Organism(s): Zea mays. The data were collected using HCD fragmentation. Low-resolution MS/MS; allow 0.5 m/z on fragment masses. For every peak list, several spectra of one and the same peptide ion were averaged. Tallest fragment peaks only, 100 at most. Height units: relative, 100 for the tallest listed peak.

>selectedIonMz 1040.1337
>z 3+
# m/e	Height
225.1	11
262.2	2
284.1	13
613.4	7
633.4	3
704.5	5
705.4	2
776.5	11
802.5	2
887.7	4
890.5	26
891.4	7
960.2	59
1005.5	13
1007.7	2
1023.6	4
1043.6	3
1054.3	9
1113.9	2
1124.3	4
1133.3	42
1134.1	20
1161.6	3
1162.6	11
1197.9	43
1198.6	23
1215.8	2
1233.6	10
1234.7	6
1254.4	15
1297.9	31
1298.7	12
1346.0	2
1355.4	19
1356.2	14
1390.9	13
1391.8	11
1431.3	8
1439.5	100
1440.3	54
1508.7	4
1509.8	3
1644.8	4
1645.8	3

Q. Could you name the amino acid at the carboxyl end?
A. R, arginine.

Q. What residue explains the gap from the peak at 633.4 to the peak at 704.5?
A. The spacing of 71.1 matches alanine (A), whose residue mass is 71.0.

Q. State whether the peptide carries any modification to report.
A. Yes. Modification list: carbamidomethylation on C16.

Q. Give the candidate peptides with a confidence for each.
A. LQPADSIEGTVIDRDC(+57.02)DEVDDAAQDSGAR
Probability: 0.99

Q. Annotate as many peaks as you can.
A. 633.4 [y(6)] | 704.5 [y(7) +A] | 1005.5 [y(10) +DDA] | 1233.6 [y(12) +EV] | 1508.7 [y(14) +C(+57.02)D] | 1054.3 [y(19)^2] | 1133.3 [y(21)^2 +GT] | 1197.9 [y(22)^2 +E] | 1254.4 [y(23)^2 +I] | 1297.9 [y(24)^2 +S] | 1355.4 [y(25)^2 +D] | 1390.9 [y(26)^2 +A] | 1439.5 [y(27)^2 +P] | 960.2 [y(27)^3] | 1215.8 [y(12)-H2O] | 1124.3 [y(21)-H2O^2] | 1346.0 [y(25)-H2O^2] | 225.1 [b(2)-NH3] | 890.5 [y(9) or y(16)^2] | 705.4 [y(7) M+1] | 1509.8 [y(14) M+1]

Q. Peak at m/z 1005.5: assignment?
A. m/z 1005.5 is labelled y(10), which refers to the last 10 residues (DDAAQDSGAR), charge 1+.

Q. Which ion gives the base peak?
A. The ion y(27)^2 gives the peak at m/z 1439.5; it corresponds to the last 27 residues (PADSIEGTVIDRDCDEVDDAAQDSGAR), charge 2+.